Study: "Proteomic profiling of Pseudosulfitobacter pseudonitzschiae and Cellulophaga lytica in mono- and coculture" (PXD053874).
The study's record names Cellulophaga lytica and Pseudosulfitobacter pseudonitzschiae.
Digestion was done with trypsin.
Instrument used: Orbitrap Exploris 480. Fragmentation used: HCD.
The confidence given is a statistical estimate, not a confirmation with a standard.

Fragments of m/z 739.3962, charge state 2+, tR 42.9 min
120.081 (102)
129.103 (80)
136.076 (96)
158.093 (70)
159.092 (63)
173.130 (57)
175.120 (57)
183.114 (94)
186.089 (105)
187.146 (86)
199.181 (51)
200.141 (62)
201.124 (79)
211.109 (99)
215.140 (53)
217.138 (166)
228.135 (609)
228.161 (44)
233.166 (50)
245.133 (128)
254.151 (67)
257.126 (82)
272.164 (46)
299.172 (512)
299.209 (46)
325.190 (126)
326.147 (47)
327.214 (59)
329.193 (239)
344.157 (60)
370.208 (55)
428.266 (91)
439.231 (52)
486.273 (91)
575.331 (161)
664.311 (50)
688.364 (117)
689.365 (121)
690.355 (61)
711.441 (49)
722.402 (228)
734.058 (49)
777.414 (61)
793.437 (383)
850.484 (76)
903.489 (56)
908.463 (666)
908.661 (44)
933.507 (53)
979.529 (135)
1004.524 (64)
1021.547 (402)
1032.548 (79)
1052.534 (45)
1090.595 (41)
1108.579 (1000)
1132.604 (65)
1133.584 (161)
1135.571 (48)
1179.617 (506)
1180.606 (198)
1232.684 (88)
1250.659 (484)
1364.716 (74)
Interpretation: INAASLDAFFVGPR
Confidence in the match: near certain
Lower-ranked matches: none
Modified residues: none | Matched intensity: 69% | Cleavages seen: 11 of 13 | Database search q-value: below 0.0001 | Protein's organism: Cellulophaga lytica | Precursor neutral mass: 1476.778 Da
Fragment matches: 175.120 y(1), 329.193 y(3), 428.266 y(4), 575.331 y(5), 722.402 y(6), 793.437 y(7), 908.463 y(8), 1021.547 y(9), 1108.579 y(10), 1179.617 y(11), 1250.659 y(12), 228.135 b(2), 299.172 b(3), 370.208 b(4), 158.093 y(1)-NH3, 1004.524 y(9)-NH3, 211.109 b(2)-NH3, 439.231 b(5)-H2O, 200.141 a(2), 173.130 int SL-CO, 183.114 int SL-H2O, 186.089 int NA, 201.124 int SL, 254.151 int VGP, 257.126 int NAA, 344.157 int NAAS, 120.081 imm(F)